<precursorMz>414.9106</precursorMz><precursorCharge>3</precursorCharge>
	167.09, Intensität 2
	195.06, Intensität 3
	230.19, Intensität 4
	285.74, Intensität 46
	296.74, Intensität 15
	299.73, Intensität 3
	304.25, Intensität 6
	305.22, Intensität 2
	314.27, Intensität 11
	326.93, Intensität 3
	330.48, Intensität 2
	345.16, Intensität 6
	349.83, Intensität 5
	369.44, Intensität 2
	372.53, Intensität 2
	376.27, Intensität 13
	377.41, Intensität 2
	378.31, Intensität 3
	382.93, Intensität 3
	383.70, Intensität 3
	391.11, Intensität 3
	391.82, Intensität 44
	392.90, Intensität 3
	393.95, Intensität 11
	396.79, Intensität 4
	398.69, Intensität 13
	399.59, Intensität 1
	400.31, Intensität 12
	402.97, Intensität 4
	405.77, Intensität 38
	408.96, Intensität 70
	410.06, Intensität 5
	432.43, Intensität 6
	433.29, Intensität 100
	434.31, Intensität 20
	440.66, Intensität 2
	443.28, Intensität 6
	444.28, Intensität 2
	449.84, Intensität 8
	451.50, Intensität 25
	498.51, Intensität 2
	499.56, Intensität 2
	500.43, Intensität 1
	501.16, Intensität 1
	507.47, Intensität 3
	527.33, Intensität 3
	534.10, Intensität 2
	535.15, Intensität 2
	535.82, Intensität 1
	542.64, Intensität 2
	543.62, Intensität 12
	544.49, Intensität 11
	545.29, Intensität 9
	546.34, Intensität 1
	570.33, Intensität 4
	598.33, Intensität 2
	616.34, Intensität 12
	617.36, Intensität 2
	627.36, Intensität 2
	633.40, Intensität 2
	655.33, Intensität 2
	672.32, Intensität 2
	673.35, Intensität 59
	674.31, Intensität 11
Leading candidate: [+229.1629]-DVTAGHGK[+229.1629] (99%)
Modified residues: a TMT 6/10/11-plex tag on the N-terminus and a TMT 6/10/11-plex tag on K8
Molecular formula: C48[13C]8H93N13[15N]2O16
Monoisotopic mass: 1241.7134 Da
Error: -2.7 ppm
Matched intensity: 61%
Cleavages seen: 7 of 7
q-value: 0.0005
Species: Rattus norvegicus
Neutral mass: 1241.710 Da
Order taken from the database: none
Fragment assignments: {"433.29": "y2", "408.96": "prec-H2O³⁺", "673.35": "b5", "285.74": "y3²⁺", "405.77": "b6²⁺", "376.27": "y1", "616.34": "b4", "400.31": "y6²⁺", "314.27": "y4²⁺", "674.31": "b5 13C", "449.84": "y7²⁺", "345.16": "b1", "349.83": "y5²⁺", "570.33": "y3", "527.33": "b3-H2O", "627.36": "y4", "377.41": "y1 13C", "617.36": "b4 13C"}

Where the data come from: Species of origin: Rattus norvegicus. Experimental condition: strain: Han Wistar (RjHan:WI); time: 12 weeks on diet; diet: CDAA and CSAA animals mixed in one TMT plex. The proteins were cleaved with trypsin. Mass spectrometer: Orbitrap Fusion Lumos. Fragmentation method: CID. Expect fragment mass errors of up to 0.5 m/z.